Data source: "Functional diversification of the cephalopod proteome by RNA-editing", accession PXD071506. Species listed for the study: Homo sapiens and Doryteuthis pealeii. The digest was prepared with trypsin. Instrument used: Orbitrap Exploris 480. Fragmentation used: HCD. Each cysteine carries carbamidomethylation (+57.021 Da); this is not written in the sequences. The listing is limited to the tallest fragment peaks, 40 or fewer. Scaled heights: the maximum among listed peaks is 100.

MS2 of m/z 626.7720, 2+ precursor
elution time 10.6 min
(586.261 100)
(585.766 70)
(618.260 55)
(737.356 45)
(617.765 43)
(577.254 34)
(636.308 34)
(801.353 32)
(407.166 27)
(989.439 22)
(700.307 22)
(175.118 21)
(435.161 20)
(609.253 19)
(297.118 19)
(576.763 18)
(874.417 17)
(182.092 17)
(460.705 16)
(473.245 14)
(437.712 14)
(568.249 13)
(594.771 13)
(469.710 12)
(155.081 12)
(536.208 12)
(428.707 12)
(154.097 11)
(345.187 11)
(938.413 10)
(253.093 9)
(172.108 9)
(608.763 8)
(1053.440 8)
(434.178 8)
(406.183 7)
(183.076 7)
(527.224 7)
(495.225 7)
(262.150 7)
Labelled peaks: y1 = 175.12; y2 = 262.15; y5 = 700.31; y6 = 801.35; y7 = 938.41; y7 2+ = 469.71; y8 = 1053.44; y8 2+ = 527.22; y3-CH4SO = 345.19; y4-CH4SO = 473.25; y5-CH4SO = 636.31; y6-CH4SO = 737.36; y7-CH4SO = 874.42; y7-CH4SO 2+ = 437.71; y7-H2O 2+ = 460.71; y8-CH4SO = 989.44; y8-CH4SO 2+ = 495.23; b2-H2O = 182.09; b2-NH3 = 183.08; b3-H2O = 297.12; b4-H2O = 434.18; b4-NH3 = 435.16; b5-NH3 = 536.21; a2 = 172.11; precursor-CH4SO 2+ = 594.77; precursor-H2O 2+ = 617.77; precursor-NH3 2+ = 618.26
ID: QADHTYQM[Oxidation]SR (confidence 0.99)
Calculated monoisotopic mass: 1251.5302 Da | Bond coverage: 6 of 9 | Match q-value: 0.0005 | From protein: Sec1-like protein (O62547) | Residues: 470-479